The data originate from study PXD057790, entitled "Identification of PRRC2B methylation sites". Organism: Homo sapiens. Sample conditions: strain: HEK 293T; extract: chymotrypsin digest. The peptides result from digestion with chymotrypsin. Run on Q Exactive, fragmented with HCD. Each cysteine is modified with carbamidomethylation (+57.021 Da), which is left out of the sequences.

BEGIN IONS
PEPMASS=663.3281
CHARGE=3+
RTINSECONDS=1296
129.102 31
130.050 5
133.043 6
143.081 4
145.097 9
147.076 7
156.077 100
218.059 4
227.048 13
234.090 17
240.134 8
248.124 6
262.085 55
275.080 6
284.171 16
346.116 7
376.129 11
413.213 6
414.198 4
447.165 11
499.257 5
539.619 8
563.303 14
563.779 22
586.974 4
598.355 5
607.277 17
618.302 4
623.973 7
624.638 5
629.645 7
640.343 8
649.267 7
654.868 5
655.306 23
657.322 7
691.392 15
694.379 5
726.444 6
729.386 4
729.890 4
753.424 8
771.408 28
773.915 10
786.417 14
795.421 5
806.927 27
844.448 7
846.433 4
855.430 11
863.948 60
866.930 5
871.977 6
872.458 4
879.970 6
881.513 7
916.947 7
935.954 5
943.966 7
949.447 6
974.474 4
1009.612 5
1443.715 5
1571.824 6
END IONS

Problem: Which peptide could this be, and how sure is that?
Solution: TCNACGESVKKIQVEKH (0.99)

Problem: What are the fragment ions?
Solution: 133.043: imm(C(cam)), 156.077: y1, 218.059: int CG, 234.090: a2, 262.085: b2, 275.080: int CN, 284.171: y2, 346.116: int CNA, 376.129: b3, 413.213: y3, 447.165: b4, 598.355: y10(2+), 629.645: y16(3+), 640.343: y5, 657.322: parent-H2O(3+), 691.392: y12(2+), 753.424: y6, 771.408: y13(2+), 806.927: y14(2+), 855.430: y15-NH3(2+), 863.948: y15(2+), 881.513: y7, 916.947: b16(2+), 943.966: y16(2+), 1009.612: y8